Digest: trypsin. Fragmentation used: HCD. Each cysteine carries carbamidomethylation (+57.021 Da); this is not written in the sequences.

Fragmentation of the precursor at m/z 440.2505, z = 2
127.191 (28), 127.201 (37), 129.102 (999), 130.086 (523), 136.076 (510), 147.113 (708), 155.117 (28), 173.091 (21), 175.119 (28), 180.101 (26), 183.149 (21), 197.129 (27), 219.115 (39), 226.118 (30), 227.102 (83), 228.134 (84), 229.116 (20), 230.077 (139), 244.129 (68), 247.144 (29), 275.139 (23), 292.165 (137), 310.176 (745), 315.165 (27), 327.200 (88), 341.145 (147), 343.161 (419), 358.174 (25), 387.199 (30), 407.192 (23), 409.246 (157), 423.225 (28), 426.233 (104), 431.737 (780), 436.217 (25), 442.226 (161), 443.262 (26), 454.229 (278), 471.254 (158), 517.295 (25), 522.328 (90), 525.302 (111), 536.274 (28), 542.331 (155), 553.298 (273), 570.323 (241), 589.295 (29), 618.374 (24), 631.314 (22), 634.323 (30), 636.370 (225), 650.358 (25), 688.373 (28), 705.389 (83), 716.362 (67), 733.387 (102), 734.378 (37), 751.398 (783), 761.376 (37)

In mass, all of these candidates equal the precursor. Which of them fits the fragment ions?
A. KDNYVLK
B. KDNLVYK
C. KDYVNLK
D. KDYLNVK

Answer: B (KDNLVYK). Matches among the b and y ions: 7 for A, 11 for B, 6 for C and 7 for D.

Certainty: 99%
Fragment assignments:
- y1-H2O, 129.102
- y6, 751.398
- parent-NH3²⁺, 431.737
- y2, 310.176
- y1, 147.113
- y1-NH3, 130.086
- imm(Y), 136.076
- internal-DNL, 343.161
- b4-NH3, 454.229
- b5-NH3, 553.298
- b5, 570.323
- y5, 636.370
- internal-DNLV, 442.226
- b4, 471.254
- y3, 409.246
- a5, 542.331
- b3-NH3, 341.145
- internal-DN, 230.077
- y2-H2O, 292.165
- b6, 733.387
- y4, 522.328
- internal-NLV, 327.200
- internal-NL, 228.134
- a6, 705.389
- b2-NH3, 227.102
- b2, 244.129
- b6-NH3, 716.362
- b2-H2O, 226.118
- a4, 443.262
- b3, 358.174